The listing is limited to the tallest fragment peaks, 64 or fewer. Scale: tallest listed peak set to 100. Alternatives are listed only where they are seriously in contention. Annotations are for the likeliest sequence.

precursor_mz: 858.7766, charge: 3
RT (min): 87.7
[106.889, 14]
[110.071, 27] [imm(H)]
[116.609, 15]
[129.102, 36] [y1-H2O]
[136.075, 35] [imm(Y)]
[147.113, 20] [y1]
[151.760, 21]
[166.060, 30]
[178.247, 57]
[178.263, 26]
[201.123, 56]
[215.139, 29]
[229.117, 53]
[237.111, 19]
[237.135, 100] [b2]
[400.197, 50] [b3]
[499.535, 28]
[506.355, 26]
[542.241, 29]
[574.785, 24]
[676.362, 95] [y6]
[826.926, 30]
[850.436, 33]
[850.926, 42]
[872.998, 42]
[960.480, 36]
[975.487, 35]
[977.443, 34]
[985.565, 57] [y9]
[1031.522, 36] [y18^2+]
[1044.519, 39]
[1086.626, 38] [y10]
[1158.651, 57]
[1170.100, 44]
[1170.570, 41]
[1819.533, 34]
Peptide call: VHYLNPDHEFVHTPLVPFAVDK - highly likely, 90%
PTMs: none; Molecular formula: C122H176N30O32; Precursor mass error: +0.5 ppm; Matched intensity: 36%; Cleavages seen: 7 of 21; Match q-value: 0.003

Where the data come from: Sample conditions: organism: Saccharomyces cerevisiae. Protein digestion was performed with trypsin. Fragmented using HCD.